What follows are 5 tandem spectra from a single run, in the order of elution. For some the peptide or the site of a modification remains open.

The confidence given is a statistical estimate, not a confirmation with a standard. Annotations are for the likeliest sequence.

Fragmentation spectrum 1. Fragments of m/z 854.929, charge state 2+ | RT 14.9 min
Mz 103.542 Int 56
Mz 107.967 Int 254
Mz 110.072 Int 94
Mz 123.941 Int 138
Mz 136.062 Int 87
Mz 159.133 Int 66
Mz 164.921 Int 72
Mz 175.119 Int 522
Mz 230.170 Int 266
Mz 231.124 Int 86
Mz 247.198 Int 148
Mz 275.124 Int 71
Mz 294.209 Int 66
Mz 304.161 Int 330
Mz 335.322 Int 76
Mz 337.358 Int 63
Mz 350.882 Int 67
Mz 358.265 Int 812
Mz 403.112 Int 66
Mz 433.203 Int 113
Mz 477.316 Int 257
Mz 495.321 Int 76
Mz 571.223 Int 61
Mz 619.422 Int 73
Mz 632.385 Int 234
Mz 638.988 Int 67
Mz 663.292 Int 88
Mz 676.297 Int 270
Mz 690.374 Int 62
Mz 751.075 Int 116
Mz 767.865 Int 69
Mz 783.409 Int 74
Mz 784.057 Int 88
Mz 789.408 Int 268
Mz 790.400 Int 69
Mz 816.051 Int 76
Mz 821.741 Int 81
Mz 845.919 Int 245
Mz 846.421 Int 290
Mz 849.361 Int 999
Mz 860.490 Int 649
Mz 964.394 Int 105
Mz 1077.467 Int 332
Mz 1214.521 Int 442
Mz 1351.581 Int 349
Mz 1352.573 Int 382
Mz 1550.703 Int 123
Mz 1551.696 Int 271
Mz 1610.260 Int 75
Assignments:
mz,ion
175.119,y1 +R
304.161,y2 +E
433.203,y3 +E
663.292,y5 +TE
849.361,y7 +GE
964.394,y8 +D
1077.467,y9 +L
1214.521,y10 +H
1351.581,y11 +H
676.297,y11 2+
358.265,b1 +[TMT6plex]-K
495.321,b2 +H
632.385,b3 +H
860.490,b5 +LD
767.865,b11 2+
477.316,b2-H2O
845.919,prec-H2O 2+
846.421,prec-NH3 2+
275.124,internal-HH
110.072,imm(H)
230.170,whole tag
1352.573,y11 13C
Possible sequences:
#1 [TMT6plex]-KHHLDGETEEER 98%
Calculated mass: 1707.8379 Da; Residues the ladder does not order: G6-E7, T8-E9

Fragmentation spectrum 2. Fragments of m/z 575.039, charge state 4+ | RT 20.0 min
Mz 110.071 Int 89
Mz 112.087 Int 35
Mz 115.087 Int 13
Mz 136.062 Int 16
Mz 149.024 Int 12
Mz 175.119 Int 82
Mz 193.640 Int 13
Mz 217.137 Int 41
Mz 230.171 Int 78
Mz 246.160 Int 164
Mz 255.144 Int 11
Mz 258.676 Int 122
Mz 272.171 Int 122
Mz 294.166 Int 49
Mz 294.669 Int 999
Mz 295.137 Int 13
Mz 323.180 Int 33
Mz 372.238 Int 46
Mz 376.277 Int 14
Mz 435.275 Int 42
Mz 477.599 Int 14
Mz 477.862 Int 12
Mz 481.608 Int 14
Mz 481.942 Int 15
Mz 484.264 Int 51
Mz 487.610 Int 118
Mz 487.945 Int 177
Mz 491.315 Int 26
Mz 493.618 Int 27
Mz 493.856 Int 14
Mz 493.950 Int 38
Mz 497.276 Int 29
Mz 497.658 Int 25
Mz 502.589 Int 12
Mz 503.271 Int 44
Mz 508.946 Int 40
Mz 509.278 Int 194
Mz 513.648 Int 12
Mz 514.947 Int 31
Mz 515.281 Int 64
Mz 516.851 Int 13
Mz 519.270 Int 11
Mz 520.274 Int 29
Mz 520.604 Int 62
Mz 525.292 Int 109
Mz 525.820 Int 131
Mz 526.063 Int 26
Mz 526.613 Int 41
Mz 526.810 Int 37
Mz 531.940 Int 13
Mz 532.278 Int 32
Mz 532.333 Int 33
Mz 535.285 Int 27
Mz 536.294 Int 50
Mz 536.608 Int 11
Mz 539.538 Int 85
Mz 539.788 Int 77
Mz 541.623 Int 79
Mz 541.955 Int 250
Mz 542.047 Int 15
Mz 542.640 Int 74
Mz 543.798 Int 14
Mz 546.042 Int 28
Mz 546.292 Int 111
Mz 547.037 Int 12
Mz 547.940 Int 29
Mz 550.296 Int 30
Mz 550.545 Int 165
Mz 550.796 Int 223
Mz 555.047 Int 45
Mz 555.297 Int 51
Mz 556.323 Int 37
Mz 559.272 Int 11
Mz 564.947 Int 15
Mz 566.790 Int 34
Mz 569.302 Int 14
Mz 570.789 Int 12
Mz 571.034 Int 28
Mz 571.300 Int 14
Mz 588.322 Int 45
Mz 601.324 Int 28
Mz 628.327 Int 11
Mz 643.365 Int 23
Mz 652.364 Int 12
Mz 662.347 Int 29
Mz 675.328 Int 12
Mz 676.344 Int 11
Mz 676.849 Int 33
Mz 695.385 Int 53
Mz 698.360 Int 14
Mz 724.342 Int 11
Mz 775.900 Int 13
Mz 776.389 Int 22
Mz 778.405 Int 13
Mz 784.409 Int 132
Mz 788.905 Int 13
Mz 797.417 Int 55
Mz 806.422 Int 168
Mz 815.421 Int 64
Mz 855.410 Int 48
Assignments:
mz,ion
175.119,y1 +R
272.171,y2 +P
497.276,y4 +PQ
695.385,y6 +PT
525.292,y9 2+ +PTR
815.421,y15 2+
193.640,b1 2+ +[TMT6plex]-R
255.144,y2-NH3
778.405,y14-NH3 2+
806.422,y15-H2O 2+
532.278,b8-H3PO4 2+
550.545,prec-H3PO4 4+
570.789,prec-NH3 4+
110.071,imm(H)
112.087,imm(R-NH3)
230.171,whole tag
550.796,prec-H3PO4 4+ 13C
Possible sequences:
#1 [TMT6plex]-RS[Phospho]N[Deamidated]GPTHTSPTRPTPQPR 25%
#2 [TMT6plex]-RSNGPTHTS[Phospho]PTRPTPQPR picked at isotope +1 10%

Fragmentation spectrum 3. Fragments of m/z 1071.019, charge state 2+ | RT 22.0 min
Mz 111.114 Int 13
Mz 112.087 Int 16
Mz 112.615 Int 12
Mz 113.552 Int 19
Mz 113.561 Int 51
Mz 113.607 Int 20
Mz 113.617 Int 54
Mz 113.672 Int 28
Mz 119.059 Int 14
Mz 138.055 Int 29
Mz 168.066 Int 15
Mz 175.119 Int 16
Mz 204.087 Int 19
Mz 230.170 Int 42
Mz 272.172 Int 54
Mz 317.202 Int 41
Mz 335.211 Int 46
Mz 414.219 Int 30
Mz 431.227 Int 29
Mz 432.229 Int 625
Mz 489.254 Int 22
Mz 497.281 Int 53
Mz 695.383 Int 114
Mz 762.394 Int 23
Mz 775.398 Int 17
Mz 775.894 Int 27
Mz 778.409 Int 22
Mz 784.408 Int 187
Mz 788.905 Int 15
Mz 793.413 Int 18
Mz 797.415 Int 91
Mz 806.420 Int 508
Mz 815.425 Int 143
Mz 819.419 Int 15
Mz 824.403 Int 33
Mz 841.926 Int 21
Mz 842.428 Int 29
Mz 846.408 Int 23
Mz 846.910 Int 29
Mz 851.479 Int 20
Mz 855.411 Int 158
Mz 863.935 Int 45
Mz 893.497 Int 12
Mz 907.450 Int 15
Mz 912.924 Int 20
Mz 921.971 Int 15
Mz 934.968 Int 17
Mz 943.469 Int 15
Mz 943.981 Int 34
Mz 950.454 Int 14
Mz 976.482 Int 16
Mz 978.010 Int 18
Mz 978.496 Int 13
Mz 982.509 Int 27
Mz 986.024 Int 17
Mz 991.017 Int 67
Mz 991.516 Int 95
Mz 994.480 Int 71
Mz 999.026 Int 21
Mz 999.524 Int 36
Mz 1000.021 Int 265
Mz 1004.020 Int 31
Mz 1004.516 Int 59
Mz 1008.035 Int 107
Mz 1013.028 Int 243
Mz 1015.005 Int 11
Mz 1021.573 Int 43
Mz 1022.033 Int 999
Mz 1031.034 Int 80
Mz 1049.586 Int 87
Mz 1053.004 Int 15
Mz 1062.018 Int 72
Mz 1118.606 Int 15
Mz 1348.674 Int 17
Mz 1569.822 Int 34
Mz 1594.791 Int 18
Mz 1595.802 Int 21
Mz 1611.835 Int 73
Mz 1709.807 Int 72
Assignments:
mz,ion
175.119,y1 +R
272.172,y2 +P
497.281,y4 +PQ
695.383,y6 +PT
851.479,y7 +R
1049.586,y9 +PT
1709.807,y15
855.411,y15 2+
912.924,y16 2+ +N[Deamidated]
317.202,b1 +[TMT6plex]-S
432.229,b2 +N[Deamidated]
489.254,b3 +G
1118.606,y10-H2O
1611.835,y15-H3PO4
806.420,y15-H3PO4 2+
846.408,y15-H2O 2+
863.935,y16-H3PO4 2+
414.219,b2-H2O
907.450,b7-H3PO4
994.480,b8-H3PO4
1348.674,b11-H3PO4
934.968,b16-H3PO4 2+
1022.033,prec-H3PO4 2+
1062.018,prec-H2O 2+
112.087,imm(R-NH3)
230.170,whole tag
846.910,y15-H2O 2+ 13C
Possible sequences:
#1 [TMT6plex]-SN[Deamidated]GPT[Phospho]HTSPTRPTPQPR 80%

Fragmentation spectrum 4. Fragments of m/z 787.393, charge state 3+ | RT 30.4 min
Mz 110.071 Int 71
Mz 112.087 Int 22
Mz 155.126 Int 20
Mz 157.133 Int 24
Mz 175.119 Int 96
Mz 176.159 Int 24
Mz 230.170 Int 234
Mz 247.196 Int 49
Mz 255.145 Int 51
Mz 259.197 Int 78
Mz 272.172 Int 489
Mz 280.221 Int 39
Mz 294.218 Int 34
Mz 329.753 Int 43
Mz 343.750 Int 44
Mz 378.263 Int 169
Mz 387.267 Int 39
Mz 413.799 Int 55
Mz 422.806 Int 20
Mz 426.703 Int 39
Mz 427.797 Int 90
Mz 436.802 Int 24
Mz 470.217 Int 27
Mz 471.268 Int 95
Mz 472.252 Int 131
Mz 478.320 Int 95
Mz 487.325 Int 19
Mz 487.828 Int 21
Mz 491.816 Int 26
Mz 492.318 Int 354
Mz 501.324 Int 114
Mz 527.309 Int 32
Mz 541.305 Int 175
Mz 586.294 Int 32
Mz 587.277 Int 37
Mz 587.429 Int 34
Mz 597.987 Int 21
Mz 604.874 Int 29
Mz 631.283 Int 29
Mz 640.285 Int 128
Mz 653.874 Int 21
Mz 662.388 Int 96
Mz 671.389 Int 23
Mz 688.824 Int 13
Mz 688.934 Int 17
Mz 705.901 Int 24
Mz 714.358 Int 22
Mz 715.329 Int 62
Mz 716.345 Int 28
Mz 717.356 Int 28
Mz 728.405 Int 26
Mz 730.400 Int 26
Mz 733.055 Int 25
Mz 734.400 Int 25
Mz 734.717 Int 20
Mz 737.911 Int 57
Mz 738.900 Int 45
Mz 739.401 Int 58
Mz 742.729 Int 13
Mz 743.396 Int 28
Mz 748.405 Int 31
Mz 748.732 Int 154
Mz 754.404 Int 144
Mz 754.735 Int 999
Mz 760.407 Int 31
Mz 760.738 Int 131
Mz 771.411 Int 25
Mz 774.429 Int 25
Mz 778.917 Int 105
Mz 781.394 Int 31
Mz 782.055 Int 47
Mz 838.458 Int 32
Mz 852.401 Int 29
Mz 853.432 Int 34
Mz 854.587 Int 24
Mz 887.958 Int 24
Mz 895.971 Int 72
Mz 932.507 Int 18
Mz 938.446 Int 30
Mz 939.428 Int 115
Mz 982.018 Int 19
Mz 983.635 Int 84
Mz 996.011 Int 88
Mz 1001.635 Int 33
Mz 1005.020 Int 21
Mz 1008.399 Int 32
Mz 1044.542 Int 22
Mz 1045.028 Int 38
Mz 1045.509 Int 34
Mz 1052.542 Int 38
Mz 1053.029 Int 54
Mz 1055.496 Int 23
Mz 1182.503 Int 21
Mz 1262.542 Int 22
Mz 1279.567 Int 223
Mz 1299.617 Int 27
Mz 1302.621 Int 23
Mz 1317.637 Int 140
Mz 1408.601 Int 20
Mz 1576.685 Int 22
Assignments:
mz,ion
175.119,y1 +R
272.172,y2 +P
472.252,y4 +AQ[Deamidated]
587.277,y5 +D
715.329,y6 +Q
852.401,y7 +H
426.703,y7 2+
587.429,b1 +[TMT6plex]-K[TMT6plex]
294.218,b1 2+
343.750,b2 2+ +V
387.267,b3 2+ +S
436.802,b4 2+ +V
1001.635,b5 +E
501.324,b5 2+
671.389,b8 2+ +PQD
255.145,y2-NH3
631.283,y11-H3PO4 2+
1576.685,y14-H3PO4
378.263,b3-H2O 2+
854.587,b4-H2O
427.797,b4-H2O 2+
983.635,b5-H2O
492.318,b5-H2O 2+
604.874,b7-H2O 2+
662.388,b8-H2O 2+
705.901,b9-H3PO4 2+
774.429,b10-H3PO4 2+
838.458,b11-H3PO4 2+
895.971,b12-H3PO4 2+
996.011,b14-H3PO4 2+
1044.542,b15-H3PO4 2+
754.735,prec-H3PO4 3+
781.394,prec-H2O 3+
110.071,imm(H)
112.087,imm(R-NH3)
230.170,whole tag
Possible sequences:
#1 [TMT6plex]-K[TMT6plex]VSVEPQDS[Phospho]HQDAQ[Deamidated]PR 70%
#2 [TMT6plex]-K[TMT6plex]VS[Phospho]VEPQDSHQDAQPR picked at isotope +1 20%

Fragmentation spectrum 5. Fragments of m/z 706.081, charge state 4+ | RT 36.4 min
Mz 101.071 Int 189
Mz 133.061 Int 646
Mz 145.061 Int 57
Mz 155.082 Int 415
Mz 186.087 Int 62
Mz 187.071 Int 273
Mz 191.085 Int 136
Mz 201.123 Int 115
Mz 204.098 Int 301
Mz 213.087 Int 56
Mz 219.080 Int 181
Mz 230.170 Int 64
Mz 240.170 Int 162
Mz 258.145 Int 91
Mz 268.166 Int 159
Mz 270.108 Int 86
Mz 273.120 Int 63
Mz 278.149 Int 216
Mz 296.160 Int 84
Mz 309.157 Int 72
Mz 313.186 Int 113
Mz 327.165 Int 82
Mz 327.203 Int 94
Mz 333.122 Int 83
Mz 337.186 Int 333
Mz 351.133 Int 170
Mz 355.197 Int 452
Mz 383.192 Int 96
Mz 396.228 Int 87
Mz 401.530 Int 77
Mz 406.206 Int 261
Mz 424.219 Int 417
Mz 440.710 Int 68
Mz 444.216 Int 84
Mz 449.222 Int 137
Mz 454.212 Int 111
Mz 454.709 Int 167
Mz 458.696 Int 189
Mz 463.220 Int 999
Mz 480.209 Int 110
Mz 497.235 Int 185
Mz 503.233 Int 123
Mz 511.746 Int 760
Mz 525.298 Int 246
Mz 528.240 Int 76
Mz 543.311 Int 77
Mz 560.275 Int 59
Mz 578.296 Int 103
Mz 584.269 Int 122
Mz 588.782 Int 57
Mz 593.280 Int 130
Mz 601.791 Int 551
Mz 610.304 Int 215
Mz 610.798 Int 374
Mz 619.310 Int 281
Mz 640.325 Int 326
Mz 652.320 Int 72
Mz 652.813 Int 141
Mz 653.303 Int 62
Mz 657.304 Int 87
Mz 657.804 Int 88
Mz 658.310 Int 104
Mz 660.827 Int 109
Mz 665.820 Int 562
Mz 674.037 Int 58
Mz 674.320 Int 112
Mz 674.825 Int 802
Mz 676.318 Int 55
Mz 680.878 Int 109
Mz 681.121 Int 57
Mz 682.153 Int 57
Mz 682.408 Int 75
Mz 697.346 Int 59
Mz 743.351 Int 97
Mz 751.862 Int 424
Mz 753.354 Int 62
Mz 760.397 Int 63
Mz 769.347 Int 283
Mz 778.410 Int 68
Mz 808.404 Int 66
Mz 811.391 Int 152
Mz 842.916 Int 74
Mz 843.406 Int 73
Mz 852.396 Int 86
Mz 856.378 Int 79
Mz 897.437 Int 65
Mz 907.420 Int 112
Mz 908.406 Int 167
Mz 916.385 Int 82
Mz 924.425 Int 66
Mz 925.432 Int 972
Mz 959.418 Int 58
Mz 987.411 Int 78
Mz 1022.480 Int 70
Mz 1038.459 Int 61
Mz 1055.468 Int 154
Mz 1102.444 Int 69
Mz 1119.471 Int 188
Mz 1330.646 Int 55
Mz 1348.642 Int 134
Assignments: none
Possible sequences: none found

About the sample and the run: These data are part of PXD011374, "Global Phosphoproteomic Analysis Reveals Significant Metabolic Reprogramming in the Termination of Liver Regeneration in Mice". Sample from Mus musculus. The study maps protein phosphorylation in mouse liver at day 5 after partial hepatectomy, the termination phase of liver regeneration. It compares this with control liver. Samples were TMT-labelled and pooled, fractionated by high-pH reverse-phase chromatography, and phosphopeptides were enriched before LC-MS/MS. Liver lysed in 8 M urea, reduced, alkylated and trypsin-digested. Peptides TMT-labelled and pooled, fractionated by high-pH reverse-phase HPLC into 12 fractions, IMAC phosphopeptide enrichment, then LC-MS/MS on a Q Exactive Plus. Conditions of this sample: material: liver; extract: phosphopeptides (IMAC enrichment). Enzyme used for proteolysis: trypsin. Note that the data were acquired on Q Exactive Plus with HCD fragmentation.